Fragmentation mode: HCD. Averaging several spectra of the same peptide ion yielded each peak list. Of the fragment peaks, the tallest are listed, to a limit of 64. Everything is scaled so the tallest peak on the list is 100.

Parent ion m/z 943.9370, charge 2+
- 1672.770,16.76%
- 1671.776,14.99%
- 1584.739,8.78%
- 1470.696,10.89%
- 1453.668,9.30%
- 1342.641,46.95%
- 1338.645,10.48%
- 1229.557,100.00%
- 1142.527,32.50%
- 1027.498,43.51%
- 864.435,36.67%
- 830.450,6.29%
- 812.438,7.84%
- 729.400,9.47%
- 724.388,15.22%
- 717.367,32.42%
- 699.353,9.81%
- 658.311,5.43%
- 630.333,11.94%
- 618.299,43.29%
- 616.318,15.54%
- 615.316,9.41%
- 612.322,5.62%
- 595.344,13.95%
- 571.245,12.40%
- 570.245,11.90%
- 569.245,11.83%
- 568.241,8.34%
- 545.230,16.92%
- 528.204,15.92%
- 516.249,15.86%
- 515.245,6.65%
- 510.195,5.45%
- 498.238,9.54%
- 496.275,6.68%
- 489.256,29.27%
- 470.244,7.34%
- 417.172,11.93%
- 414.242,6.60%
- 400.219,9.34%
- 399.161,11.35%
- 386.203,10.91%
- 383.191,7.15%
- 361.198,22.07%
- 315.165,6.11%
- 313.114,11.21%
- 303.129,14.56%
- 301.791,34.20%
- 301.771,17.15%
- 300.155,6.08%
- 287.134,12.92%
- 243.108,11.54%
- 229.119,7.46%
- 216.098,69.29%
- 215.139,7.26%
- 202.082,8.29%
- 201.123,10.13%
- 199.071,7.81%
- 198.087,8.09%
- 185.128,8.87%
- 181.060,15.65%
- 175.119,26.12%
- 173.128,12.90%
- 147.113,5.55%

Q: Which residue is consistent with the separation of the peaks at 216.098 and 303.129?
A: Difference 87.031, in line with serine (S) (residue mass 87.032).

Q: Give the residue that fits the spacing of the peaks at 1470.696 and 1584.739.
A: That is a gap of 114.043, so it matches asparagine (N) (residue mass 114.043).

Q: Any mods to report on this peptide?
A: No, nothing to report.

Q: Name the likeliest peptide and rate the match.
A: SQSNQLSDYFVEQWR
Confidence in the match: 0.99
Close rivals: none close

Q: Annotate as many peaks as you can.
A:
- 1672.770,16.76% [y(13) 13C]
- 1671.776,14.99% [y(13)]
- 1584.739,8.78% [y(12)]
- 1470.696,10.89% [y(11)]
- 1453.668,9.30% [y(11)-NH3]
- 1342.641,46.95% [y(10)]
- 1338.645,10.48% [none]
- 1229.557,100.00% [y(9)]
- 1142.527,32.50% [y(8)]
- 1027.498,43.51% [y(7)]
- 864.435,36.67% [y(6)]
- 830.450,6.29% [none]
- 812.438,7.84% [none]
- 729.400,9.47% [none]
- 724.388,15.22% [none]
- 717.367,32.42% [y(5)]
- 699.353,9.81% [y(5)-H2O]
- 658.311,5.43% [b(6)]
- 630.333,11.94% [none]
- 618.299,43.29% [y(4)]
- 616.318,15.54% [none]
- 615.316,9.41% [none]
- 612.322,5.62% [none]
- 595.344,13.95% [none]
- 571.245,12.40% [none]
- 570.245,11.90% [none]
- 569.245,11.83% [none]
- 568.241,8.34% [none]
- 545.230,16.92% [b(5)]
- 528.204,15.92% [b(5)-NH3]
- 516.249,15.86% [none]
- 515.245,6.65% [none]
- 510.195,5.45% [none]
- 498.238,9.54% [none]
- 496.275,6.68% [none]
- 489.256,29.27% [y(3)]
- 470.244,7.34% [none]
- 417.172,11.93% [b(4)]
- 414.242,6.60% [none]
- 400.219,9.34% [none]
- 399.161,11.35% [b(4)-H2O]
- 386.203,10.91% [none]
- 383.191,7.15% [none]
- 361.198,22.07% [y(2)]
- 315.165,6.11% [none]
- 313.114,11.21% [none]
- 303.129,14.56% [b(3)]
- 301.791,34.20% [none]
- 301.771,17.15% [none]
- 300.155,6.08% [none]
- 287.134,12.92% [none]
- 243.108,11.54% [internal-NQ]
- 229.119,7.46% [internal-VE]
- 216.098,69.29% [b(2)]
- 215.139,7.26% [none]
- 202.082,8.29% [internal-SN]
- 201.123,10.13% [internal-LS]
- 199.071,7.81% [b(2)-NH3]
- 198.087,8.09% [b(2)-H2O]
- 185.128,8.87% [none]
- 181.060,15.65% [none]
- 175.119,26.12% [y(1)]
- 173.128,12.90% [internal-LS-CO]
- 147.113,5.55% [none]

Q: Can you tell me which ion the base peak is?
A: The annotation at m/z 1229.557 is y(9), which stands for the last 9 residues (SDYFVEQWR), charge 1+.